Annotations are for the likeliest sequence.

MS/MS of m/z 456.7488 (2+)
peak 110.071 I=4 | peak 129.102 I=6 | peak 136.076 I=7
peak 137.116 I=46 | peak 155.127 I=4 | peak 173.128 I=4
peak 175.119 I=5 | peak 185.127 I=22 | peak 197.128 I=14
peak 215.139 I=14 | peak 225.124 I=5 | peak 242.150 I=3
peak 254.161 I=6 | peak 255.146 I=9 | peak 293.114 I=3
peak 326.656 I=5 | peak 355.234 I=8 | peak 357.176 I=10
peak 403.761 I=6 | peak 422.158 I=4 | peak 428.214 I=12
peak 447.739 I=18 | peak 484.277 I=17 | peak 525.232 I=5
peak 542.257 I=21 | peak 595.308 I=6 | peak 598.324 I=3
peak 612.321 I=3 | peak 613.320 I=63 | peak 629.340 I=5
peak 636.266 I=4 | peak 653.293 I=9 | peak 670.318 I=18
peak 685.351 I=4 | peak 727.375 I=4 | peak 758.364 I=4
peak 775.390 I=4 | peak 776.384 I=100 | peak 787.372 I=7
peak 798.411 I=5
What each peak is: 776.384 y6; 613.320 y5; 185.127 y1; 484.277 y4; 355.234 y3; 136.076 Imm-Y; 595.308 y5-H2O; 422.158 int(YEE); 293.114 int(YE)
Leading candidate: K[Label:13C(6)15N(2)]YEEVAR[Label:13C(6)15N(4)]
How sure: 99%
Modifications: a heavy SILAC label on K1 and a heavy SILAC label on R7
Calculated mass: 911.4831 Da
Share of listed intensity explained: 46%
Bonds covered: 5 of 6
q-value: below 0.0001

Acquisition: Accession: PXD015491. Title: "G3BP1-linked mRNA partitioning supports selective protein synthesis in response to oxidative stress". Sample source (organism): Homo sapiens. Peptides were produced with trypsin as the protease. MS/MS on Orbitrap Fusion Lumos, fragmentation by HCD.